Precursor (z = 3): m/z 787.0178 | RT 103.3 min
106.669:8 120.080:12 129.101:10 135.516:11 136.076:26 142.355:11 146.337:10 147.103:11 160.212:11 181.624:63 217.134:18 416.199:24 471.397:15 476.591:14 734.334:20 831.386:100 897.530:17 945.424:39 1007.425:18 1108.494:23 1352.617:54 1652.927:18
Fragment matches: 120.080 -> immonium F | 136.076 -> immonium Y | 416.199 -> y7^2 | 734.334 -> y6 | 831.386 -> y7 | 945.424 -> y8 | 1108.494 -> y9 | 1352.617 -> y11
Proposed sequence: ESDVDSFNLPFYNPDESEVR - strong, 90%
Mods: none | Molecular formula: C103H147N25O39 | Explained intensity: 56% | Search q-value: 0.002 | Measured neutral mass: 2358.032 Da

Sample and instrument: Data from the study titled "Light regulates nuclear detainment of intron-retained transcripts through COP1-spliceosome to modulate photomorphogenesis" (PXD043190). The sample was sourced from Arabidopsis thaliana. Sample conditions: genotype: DCS3 overexpression (HA tag); treatment: immunoprecipitation bait DCS3 (HA tag). Enzyme: trypsin. Acquired on Orbitrap Fusion with HCD.